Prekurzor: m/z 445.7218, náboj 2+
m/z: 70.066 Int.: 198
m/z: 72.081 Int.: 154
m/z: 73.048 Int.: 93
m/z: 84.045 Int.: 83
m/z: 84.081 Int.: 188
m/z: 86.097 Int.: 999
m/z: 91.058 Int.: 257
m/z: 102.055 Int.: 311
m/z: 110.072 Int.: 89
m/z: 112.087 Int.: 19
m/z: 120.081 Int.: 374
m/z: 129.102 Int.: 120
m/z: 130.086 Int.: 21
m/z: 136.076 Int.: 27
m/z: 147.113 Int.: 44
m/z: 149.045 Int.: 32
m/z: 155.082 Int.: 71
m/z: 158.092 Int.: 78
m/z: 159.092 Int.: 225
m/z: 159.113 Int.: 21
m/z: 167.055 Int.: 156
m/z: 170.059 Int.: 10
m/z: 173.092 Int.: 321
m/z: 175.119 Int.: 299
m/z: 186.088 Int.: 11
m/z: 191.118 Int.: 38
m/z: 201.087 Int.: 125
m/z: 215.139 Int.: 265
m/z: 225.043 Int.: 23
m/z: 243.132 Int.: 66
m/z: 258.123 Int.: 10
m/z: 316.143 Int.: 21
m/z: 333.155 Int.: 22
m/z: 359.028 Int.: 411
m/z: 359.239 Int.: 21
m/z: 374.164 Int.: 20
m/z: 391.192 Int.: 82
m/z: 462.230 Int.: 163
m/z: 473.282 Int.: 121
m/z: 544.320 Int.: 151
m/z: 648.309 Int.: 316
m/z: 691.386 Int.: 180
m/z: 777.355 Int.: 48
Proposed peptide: LEWASER
Confidence in the match: very high
Other contenders: none in contention
PTMs: none; Elemental formula: C39H59N11O13; Calculated monoisotopic mass: 889.4294 Da; Precursor mass error: -0.4 ppm; Share of listed intensity explained: 48%; Measured neutral mass: 889.429 Da
Fragment matches: 86.097 imm(L/I), 648.309 y5, 102.055 imm(E), 175.119 y1, 215.139 a2, 159.092 imm(W), 462.230 y4, 84.045 imm(E-H2O), 391.192 y3, 158.092 y1-NH3, 243.132 b2, 777.355 y6, 316.143 y5-NH3²⁺, 374.164 y3-NH3, 112.087 imm(R-NH3), 258.123 int. WA
Looks chimeric with: AEFANAIR (2+), giving 201.087 b2, 359.239 y3, 473.282 y4, 544.320 y5, 691.386 y6

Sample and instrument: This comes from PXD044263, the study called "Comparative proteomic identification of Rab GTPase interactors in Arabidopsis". Sample origin: Arabidopsis thaliana. Sample conditions: strain: Col-0; material: roots; treatment: naphthyl acetic acid; dose: 5 µM; time: 3 days after treatment (17 days growth); medium: 0.3x Murashige and Skoog, 1% sucrose, liquid; extract: anti-GFP co-immunoprecipitation of crosslinked microsomes. The proteins were cleaved with trypsin. Measurements were performed with Q Exactive as the instrument.